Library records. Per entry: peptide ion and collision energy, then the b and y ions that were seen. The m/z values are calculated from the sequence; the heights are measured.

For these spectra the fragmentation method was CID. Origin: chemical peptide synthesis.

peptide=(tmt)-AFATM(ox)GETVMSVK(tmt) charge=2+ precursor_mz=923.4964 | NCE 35
> 376.276/100.0% (y_1)
> 448.276/66.7% (b_2)
> 519.313/66.7% (b_3)
> 562.376/66.7% (y_3)
> 620.361/33.3% (b_4)
> 693.417/100.0% (y_4)
> 792.485/33.3% (y_5)
> 893.533/100.0% (y_6)
> 953.460/33.3% (b_7)
> 1079.597/66.7% (y_8)
> 1153.576/33.3% (b_9)

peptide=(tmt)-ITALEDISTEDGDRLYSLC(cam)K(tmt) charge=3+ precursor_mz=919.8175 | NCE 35
> 343.254/5.0% (b_1)
> 376.276/6.0% (y_1)
> 444.302/4.0% (b_2)
> 515.339/6.0% (b_3)
> 536.306/5.0% (y_2)
> 584.839/35.0% (y_7++)
> 628.423/5.0% (b_4)
> 642.353/2.0% (y_8++)
> 649.390/4.0% (y_3)
> 670.863/100.0% (y_9++)
> 728.377/12.0% (y_10++)
> 736.422/8.0% (y_4)
> 757.466/8.0% (b_5)
> 792.898/2.0% (y_11++)
> 843.422/3.0% (y_12++)
> 872.493/29.0% (b_6)
> 873.441/14.0% (b_14++)
> 886.938/9.0% (y_13++)
> 899.486/14.0% (y_5)
> 943.480/38.0% (y_14++)
> 985.577/9.0% (b_7)
> 1000.993/10.0% (y_15++)
> 1011.515/5.0% (b_16++)
> 1012.570/7.0% (y_6)
> 1055.031/2.0% (b_17++)
> 1065.515/9.0% (y_16++)
> 1072.609/3.0% (b_8)
> 1111.573/3.0% (b_18++)
> 1122.057/9.0% (y_17++)
> 1157.575/7.0% (y_18++)
> 1168.671/3.0% (y_7)
> 1191.589/4.0% (b_19++)
> 1208.099/32.0% (y_19++)
> 1302.699/22.0% (b_10)
> 1340.719/6.0% (y_9)
> 1417.726/27.0% (b_11)
> 1589.774/6.0% (b_13)
> 1772.869/1.0% (y_13)

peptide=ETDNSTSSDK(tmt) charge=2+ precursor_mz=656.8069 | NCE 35
> 231.098/2.0% (b_2)
> 376.276/42.0% (y_1)
> 427.227/2.0% (y_6++)
> 460.167/6.0% (b_4)
> 484.248/7.0% (y_7++)
> 491.303/56.0% (y_2)
> 541.762/22.0% (y_8++)
> 547.199/12.0% (b_5)
> 578.335/78.0% (y_3)
> 592.286/6.0% (y_9++)
> 665.367/100.0% (y_4)
> 735.279/5.0% (b_7)
> 766.414/61.0% (y_5)
> 822.311/8.0% (b_8)
> 853.446/25.0% (y_6)
> 937.338/9.0% (b_9)
> 967.489/8.0% (y_7)
> 1082.516/5.0% (y_8)

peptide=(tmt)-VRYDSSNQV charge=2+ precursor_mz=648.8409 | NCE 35
> 329.239/2.0% (b_1)
> 382.219/32.0% (b_4++)
> 425.735/3.0% (b_5++)
> 469.251/3.0% (b_6++)
> 485.340/2.0% (b_2)
> 526.272/12.0% (b_7++)
> 534.252/12.0% (y_5)
> 590.301/100.0% (b_8++)
> 763.430/19.0% (b_4)
> 850.462/2.0% (b_5)
> 937.494/2.0% (b_6)
> 968.443/2.0% (y_8)
> 1051.537/9.0% (b_7)
> 1179.596/1.0% (b_8)

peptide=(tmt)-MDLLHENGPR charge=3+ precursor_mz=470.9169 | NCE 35
> 175.119/4.0% (y_1)
> 272.172/3.0% (y_2)
> 329.193/12.0% (y_3)
> 355.172/100.0% (y_6++)
> 361.211/4.0% (b_1)
> 411.714/6.0% (y_7++)
> 420.236/32.0% (b_5++)
> 443.236/42.0% (y_4)
> 476.238/29.0% (b_2)
> 484.757/18.0% (b_6++)
> 525.770/2.0% (y_9++)
> 541.779/15.0% (b_7++)
> 570.289/9.0% (b_8++)
> 572.279/63.0% (y_5)
> 589.322/33.0% (b_3)
> 618.816/5.0% (b_9++)
> 702.406/74.0% (b_4)
> 709.338/26.0% (y_6)

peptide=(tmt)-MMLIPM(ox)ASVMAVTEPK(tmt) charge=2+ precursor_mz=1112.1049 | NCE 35
> 361.211/9.2% (b_1)
> 376.276/4.1% (y_1)
> 473.328/50.0% (y_2)
> 492.251/28.6% (b_2)
> 602.371/5.1% (y_3)
> 605.335/64.3% (b_3)
> 703.419/20.4% (y_4)
> 704.872/7.1% (y_11++)
> 718.419/100.0% (b_4)
> 753.399/2.0% (y_12++)
> 802.487/8.2% (y_5)
> 809.941/1.0% (y_13++)
> 815.472/1.0% (b_5)
> 866.483/2.0% (y_14++)
> 873.524/8.2% (y_6)
> 962.507/3.1% (b_6)
> 1004.565/12.2% (y_7)
> 1033.545/8.2% (b_7)
> 1120.577/1.0% (b_8)
> 1190.665/6.1% (y_9)
> 1219.645/3.1% (b_9)
> 1261.702/3.1% (y_10)
> 1350.686/3.1% (b_10)
> 1408.738/1.0% (y_11)
> 1421.723/4.1% (b_11)
> 1505.791/60.2% (y_12)
> 1520.791/6.1% (b_12)
> 1618.875/4.1% (y_13)
> 1621.839/2.0% (b_13)
> 1731.959/2.0% (y_14)
> 1750.881/7.1% (b_14)
> 1862.999/1.0% (y_15)

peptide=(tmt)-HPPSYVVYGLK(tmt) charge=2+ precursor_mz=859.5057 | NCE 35
> 367.229/34.0% (b_1)
> 376.276/7.0% (y_1)
> 464.282/2.0% (b_2)
> 489.360/3.0% (y_2)
> 546.381/12.0% (y_3)
> 615.329/2.0% (b_9++)
> 671.871/1.0% (b_10++)
> 676.395/95.0% (y_10++)
> 709.445/14.0% (y_4)
> 808.513/10.0% (y_5)
> 811.430/3.0% (b_5)
> 907.581/5.0% (y_6)
> 910.498/3.0% (b_6)
> 1009.567/4.0% (b_7)
> 1070.645/3.0% (y_7)
> 1157.677/4.0% (y_8)
> 1172.630/4.0% (b_8)
> 1229.652/2.0% (b_9)
> 1254.729/8.0% (y_9)
> 1342.736/4.0% (b_10)
> 1351.782/100.0% (y_10)

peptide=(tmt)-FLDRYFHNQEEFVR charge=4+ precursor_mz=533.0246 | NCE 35
> 175.119/9.0% (y_1)
> 274.187/7.0% (y_2)
> 275.653/1.0% (y_4++)
> 353.505/2.0% (y_8+++)
> 377.239/3.0% (b_1)
> 381.229/9.0% (b_4++)
> 402.528/1.0% (y_9+++)
> 403.552/8.0% (b_7+++)
> 404.203/6.0% (y_6++)
> 421.256/28.0% (y_3)
> 441.566/67.0% (b_8+++)
> 461.225/9.0% (y_7++)
> 462.761/4.0% (b_5++)
> 484.252/30.0% (b_9+++)
> 490.323/6.0% (b_2)
> 508.916/39.0% (y_11+++)
> 536.295/7.0% (b_6++)
> 547.259/2.0% (y_12+++)
> 550.298/43.0% (y_4)
> 570.281/32.0% (b_11+++)
> 584.953/2.0% (y_13+++)
> 603.289/1.0% (y_9++)
> 604.824/77.0% (b_7++)
> 605.350/100.0% (b_3)
> 619.304/12.0% (b_12+++)
> 652.326/6.0% (b_13+++)
> 661.846/28.0% (b_8++)
> 679.341/51.0% (y_5)
> 684.820/2.0% (y_10++)
> 725.875/8.0% (b_9++)
> 790.396/9.0% (b_10++)
> 807.400/10.0% (y_6)
> 854.918/3.0% (b_11++)
> 921.442/3.0% (y_7)
> 928.452/1.0% (b_12++)
> 1071.583/1.0% (b_6)

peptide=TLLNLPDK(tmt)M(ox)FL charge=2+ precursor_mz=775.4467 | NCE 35
> 328.223/1.2% (b_3)
> 426.206/2.4% (y_3)
> 442.266/7.1% (b_4)
> 498.275/10.7% (y_6++)
> 554.817/2.4% (y_7++)
> 555.350/23.8% (b_5)
> 611.839/13.1% (y_8++)
> 636.365/8.3% (b_9++)
> 668.381/27.4% (y_9++)
> 709.899/88.1% (b_10++)
> 724.923/1.2% (y_10++)
> 767.430/2.4% (b_7)
> 783.464/3.6% (y_4)
> 898.491/2.4% (y_5)
> 995.543/100.0% (y_6)
> 1108.627/11.9% (y_7)
> 1124.688/3.6% (b_8)
> 1222.670/6.0% (y_8)

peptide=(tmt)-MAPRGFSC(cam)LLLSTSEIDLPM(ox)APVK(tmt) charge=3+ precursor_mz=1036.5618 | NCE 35
> 376.276/9.0% (y_1)
> 432.248/1.0% (b_2)
> 444.265/8.0% (y_6++)
> 475.344/1.0% (y_2)
> 488.765/2.0% (b_7++)
> 500.807/2.0% (y_7++)
> 529.301/4.0% (b_3)
> 572.397/18.0% (y_3)
> 625.323/4.0% (b_9++)
> 643.434/6.0% (y_4)
> 681.865/5.0% (b_10++)
> 685.402/2.0% (b_4)
> 722.900/2.0% (y_11++)
> 738.407/10.0% (b_11++)
> 742.423/1.0% (b_5)
> 773.423/1.0% (y_12++)
> 781.923/3.0% (b_12++)
> 790.469/4.0% (y_5)
> 816.939/2.0% (y_13++)
> 832.447/4.0% (b_13++)
> 873.481/3.0% (y_14++)
> 875.963/6.0% (b_14++)
> 887.522/52.0% (y_6)
> 889.492/3.0% (b_6)
> 930.023/17.0% (y_15++)
> 940.484/30.0% (b_15++)
> 976.524/2.0% (b_7)
> 986.566/21.0% (y_16++)
> 997.026/42.0% (b_16++)
> 1000.606/29.0% (y_7)
> 1054.540/96.0% (b_17++)
> 1066.581/1.0% (y_17++)
> 1110.097/3.0% (y_18++)
> 1111.082/100.0% (b_18++)
> 1115.633/12.0% (y_8)
> 1136.554/2.0% (b_8)
> 1159.608/3.0% (b_19++)
> 1212.142/6.0% (y_20++)
> 1228.717/6.0% (y_9)
> 1233.126/7.0% (b_20++)
> 1249.638/1.0% (b_9)
> 1268.644/21.0% (b_21++)
> 1338.719/1.0% (y_22++)
> 1357.760/3.0% (y_10)
> 1362.722/3.0% (b_10)
> 1366.705/8.0% (b_23++)
> 1374.237/2.0% (y_23++)
> 1444.792/4.0% (y_11)
> 1475.806/8.0% (b_11)
> 1545.840/2.0% (y_12)
> 1562.839/1.0% (b_12)
> 1632.872/2.0% (y_13)

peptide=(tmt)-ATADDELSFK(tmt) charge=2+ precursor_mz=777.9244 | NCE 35
> 301.207/16.0% (b_1)
> 376.276/25.0% (y_1)
> 402.255/13.0% (b_2)
> 473.292/11.0% (b_3)
> 523.344/27.0% (y_2)
> 588.319/86.0% (b_4)
> 610.376/42.0% (y_3)
> 703.346/100.0% (b_5)
> 723.460/34.0% (y_4)
> 832.389/35.0% (b_6)
> 852.503/82.0% (y_5)
> 945.473/24.0% (b_7)
> 967.530/77.0% (y_6)
> 1032.505/15.0% (b_8)
> 1082.557/19.0% (y_7)
> 1153.594/17.0% (y_8)
> 1179.573/8.0% (b_9)
> 1254.641/29.0% (y_9)

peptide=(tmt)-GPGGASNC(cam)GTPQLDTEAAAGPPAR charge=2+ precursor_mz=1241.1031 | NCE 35
> 440.262/5.0% (y_4)
> 441.266/4.0% (b_3)
> 497.283/9.0% (y_5)
> 498.287/8.0% (b_4)
> 568.320/9.0% (y_6)
> 569.324/9.0% (b_5)
> 639.357/8.0% (y_7)
> 656.357/4.0% (b_6)
> 710.394/24.0% (y_8)
> 770.399/11.0% (b_7)
> 839.437/6.0% (y_9)
> 930.430/10.0% (b_8)
> 940.485/100.0% (y_10)
> 987.452/8.0% (b_9)
> 1055.512/18.0% (y_11)
> 1088.499/51.0% (b_10)
> 1098.011/11.0% (y_23++)
> 1168.596/10.0% (y_12)
> 1296.654/4.0% (y_13)
> 1313.611/8.0% (b_12)
> 1393.707/80.0% (y_14)
> 1426.695/7.0% (b_13)
> 1494.755/6.0% (y_15)
> 1541.722/48.0% (b_14)
> 1551.776/14.0% (y_16)
> 1642.769/3.0% (b_15)
> 1711.807/6.0% (y_17)
> 1771.812/9.0% (b_16)
> 1825.850/6.0% (y_18)
> 1842.849/5.0% (b_17)
> 1912.882/6.0% (y_19)
> 1913.886/10.0% (b_18)
> 1983.919/2.0% (y_20)
> 1984.923/8.0% (b_19)